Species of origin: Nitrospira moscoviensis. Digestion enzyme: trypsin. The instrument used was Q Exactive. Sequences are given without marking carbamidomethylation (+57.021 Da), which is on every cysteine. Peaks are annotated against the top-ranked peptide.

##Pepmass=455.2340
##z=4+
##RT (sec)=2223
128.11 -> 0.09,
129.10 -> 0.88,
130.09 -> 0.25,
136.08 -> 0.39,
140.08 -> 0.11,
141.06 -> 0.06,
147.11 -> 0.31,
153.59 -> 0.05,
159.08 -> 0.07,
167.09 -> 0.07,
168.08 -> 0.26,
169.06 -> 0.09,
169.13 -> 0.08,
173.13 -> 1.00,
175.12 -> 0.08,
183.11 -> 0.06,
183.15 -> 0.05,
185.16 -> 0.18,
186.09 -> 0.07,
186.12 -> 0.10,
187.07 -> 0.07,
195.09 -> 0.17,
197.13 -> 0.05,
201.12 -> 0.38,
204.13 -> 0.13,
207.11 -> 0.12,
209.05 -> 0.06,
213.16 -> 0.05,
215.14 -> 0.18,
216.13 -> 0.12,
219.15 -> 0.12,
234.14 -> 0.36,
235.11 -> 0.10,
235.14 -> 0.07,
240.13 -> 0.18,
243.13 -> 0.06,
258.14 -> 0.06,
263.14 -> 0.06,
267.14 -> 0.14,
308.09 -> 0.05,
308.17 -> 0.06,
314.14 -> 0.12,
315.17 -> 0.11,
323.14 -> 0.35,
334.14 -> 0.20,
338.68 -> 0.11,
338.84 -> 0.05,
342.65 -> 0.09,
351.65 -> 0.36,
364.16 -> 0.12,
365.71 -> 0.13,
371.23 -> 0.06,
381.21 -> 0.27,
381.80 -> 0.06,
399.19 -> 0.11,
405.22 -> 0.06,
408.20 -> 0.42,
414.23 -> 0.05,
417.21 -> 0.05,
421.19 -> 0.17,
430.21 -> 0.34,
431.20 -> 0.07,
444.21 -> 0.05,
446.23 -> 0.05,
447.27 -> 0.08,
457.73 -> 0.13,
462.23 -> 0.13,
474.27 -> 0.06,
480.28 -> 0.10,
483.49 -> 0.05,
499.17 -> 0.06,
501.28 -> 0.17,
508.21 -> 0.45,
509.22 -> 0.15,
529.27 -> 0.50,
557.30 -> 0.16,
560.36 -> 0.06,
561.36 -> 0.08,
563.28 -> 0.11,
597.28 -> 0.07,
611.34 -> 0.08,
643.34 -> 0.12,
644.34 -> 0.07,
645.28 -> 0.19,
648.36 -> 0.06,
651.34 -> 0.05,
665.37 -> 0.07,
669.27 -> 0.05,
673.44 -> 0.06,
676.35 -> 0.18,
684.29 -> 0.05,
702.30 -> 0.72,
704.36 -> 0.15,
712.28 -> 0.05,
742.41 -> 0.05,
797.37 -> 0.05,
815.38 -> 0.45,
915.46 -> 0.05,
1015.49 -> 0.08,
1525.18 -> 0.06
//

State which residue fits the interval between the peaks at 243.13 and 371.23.
Observed difference: 128.10. Matching residue: lysine (K). Residue mass: 128.09.

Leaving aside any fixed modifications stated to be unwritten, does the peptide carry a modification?
Nope.

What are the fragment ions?
147.11 y1 +K | 204.13 y2 +G | 364.16 y3 +C | 421.19 y4 +G | 508.21 y5 +S | 645.28 y6 +H | 323.14 y6^2 | 702.30 y7 +G | 351.65 y7^2 | 815.38 y8 +I | 408.20 y8^2 | 457.73 y9^2 +V | 1015.49 y10 +T | 243.13 b2 +IE | 371.23 b3 +K | 557.30 b5 +GE | 704.36 b6 +F | 129.10 y1-18 | 130.09 y1-17 | 186.12 y2-18 | 314.14 y6-18^2 | 684.29 y7-18 | 342.65 y7-18^2 | 797.37 y8-18 | 399.19 y8-18^2 | 215.14 a2 | 308.17 int IGH | 315.17 int EKG | 334.14 int GEF | 462.23 int KGEF

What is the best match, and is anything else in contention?
* IEKGEFVTVIGHSGCGK | confident, 99%

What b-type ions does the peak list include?
b2, b3, b5 and b6.

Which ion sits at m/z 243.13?
The annotation at m/z 243.13 is b2, which stands for the first 2 residues (IE), charge 1+.